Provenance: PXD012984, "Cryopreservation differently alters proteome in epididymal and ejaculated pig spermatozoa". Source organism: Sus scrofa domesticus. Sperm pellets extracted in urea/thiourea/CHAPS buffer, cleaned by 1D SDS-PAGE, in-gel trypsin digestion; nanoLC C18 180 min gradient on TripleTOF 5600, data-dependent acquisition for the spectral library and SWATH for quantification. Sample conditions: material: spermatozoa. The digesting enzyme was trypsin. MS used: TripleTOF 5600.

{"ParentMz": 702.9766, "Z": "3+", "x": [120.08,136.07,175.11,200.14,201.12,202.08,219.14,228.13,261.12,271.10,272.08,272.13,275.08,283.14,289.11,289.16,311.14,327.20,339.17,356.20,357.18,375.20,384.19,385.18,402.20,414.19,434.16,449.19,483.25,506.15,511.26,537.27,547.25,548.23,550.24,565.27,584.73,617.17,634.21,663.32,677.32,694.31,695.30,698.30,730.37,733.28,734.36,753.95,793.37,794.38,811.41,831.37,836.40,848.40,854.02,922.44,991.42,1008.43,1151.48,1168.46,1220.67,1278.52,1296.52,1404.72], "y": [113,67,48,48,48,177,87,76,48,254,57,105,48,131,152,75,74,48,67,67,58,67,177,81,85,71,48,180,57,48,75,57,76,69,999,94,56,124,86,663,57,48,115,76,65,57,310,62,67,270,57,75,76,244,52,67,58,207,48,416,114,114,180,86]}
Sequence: SNSLYFVQC(+57.02)C(+57.02)NAITC(+57.02)NR
Assignment confidence: 0.99
PTMs: carbamidomethylation on C9, carbamidomethylation on C10 and carbamidomethylation on C15 | Formula: C86H135N27O29S3 | Monoisotopic mass: 2105.9081 Da | Mass error: -0.1 ppm | Explained intensity: 76% | Cleavages seen: 14 of 16 | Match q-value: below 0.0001 | Stretches of unproven order: S1-N2, N16-R17
Identified fragments: 120.08 (immonium F); 136.07 (immonium Y); 201.12 (internal SL); 202.08 (b2); 228.13 (internal VQ); 261.12 (a3); 271.10 (b3-H2O); 275.08 (internal C(+57.02)N); 289.11 (b3); 289.16 (y2); 375.20 (internal FVQ); 384.19 (b4-H2O); 385.18 (b4-NH3); 402.20 (b4); 449.19 (y3); 506.15 (internal C(+57.02)C(+57.02)NA); 511.26 (internal SLYF); 547.25 (b5-H2O); 548.23 (b5-NH3); 550.24 (y4); 565.27 (b5); 584.73 (y9++); 663.32 (y5); 694.31 (b6-H2O); 695.30 (b6-NH3); 698.30 (y11++); 734.36 (y6); 794.38 (b7-NH3); 811.41 (b7); 831.37 (y7-NH3); 848.40 (y7); 922.44 (b8-NH3); 991.42 (y8-NH3); 1008.43 (y8); 1168.46 (y9); 1278.52 (y10-H2O); 1296.52 (y10)